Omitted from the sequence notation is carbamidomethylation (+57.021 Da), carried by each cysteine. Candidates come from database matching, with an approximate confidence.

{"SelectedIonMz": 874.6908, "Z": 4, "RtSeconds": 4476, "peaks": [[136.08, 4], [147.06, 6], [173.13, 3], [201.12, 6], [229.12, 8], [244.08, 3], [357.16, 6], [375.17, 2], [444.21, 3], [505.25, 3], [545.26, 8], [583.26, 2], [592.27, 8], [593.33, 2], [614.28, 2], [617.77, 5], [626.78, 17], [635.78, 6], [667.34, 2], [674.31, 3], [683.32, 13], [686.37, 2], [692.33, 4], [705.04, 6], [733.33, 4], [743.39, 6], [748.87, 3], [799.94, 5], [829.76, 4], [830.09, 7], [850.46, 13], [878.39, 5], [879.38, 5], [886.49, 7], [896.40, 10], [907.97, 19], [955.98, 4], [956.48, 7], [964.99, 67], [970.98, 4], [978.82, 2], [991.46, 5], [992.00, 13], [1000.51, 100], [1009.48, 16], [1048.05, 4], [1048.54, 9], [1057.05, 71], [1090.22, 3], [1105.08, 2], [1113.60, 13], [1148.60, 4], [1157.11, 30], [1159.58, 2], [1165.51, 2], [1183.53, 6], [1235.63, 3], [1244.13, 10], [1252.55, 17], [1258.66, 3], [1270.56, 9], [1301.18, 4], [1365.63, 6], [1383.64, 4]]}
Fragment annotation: {"1000.51": "y18++", "1057.05": "y19++", "964.99": "y17++", "1157.11": "y21++", "907.97": "y16++", "1252.55": "b11-H2O", "1113.60": "y20++", "992.00": "y18-NH3++", "850.46": "y15++", "1270.56": "b11", "1048.54": "y19-NH3++", "886.49": "y7", "956.48": "y17-NH3++", "201.12": "int SL", "705.04": "y19+++", "1183.53": "b10", "1365.63": "b12-H2O", "743.39": "y13++", "799.94": "y14++", "1383.64": "b12", "955.98": "y17-H2O++", "1148.60": "y21-NH3++", "136.08": "immonium Y", "1048.05": "y19-H2O++", "444.21": "int NDTL", "1258.66": "y11", "173.13": "int SL-CO", "1165.51": "b10-H2O", "1105.08": "y20-NH3++", "1159.58": "y10", "686.37": "y12++", "593.33": "y5", "667.34": "y18+++"}
Peptide call: [Carbamyl]-LDTNTSTYLMSLLANDTLNIVASDHRPFTTK, probability 90%
Molecular formula: C151H243N41O52S
Mass error: -0.3 ppm
Explained intensity: 71%
From protein: Dihydropyrimidinase-related protein 5 (DPYSL5, Q9BPU6)
Position in protein: 302-332
Species: Homo sapiens
Measured neutral mass: 3494.734 Da

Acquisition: Sampled organism(s): Homo sapiens. Proteolysis: trypsin. Note that fragmentation was by HCD.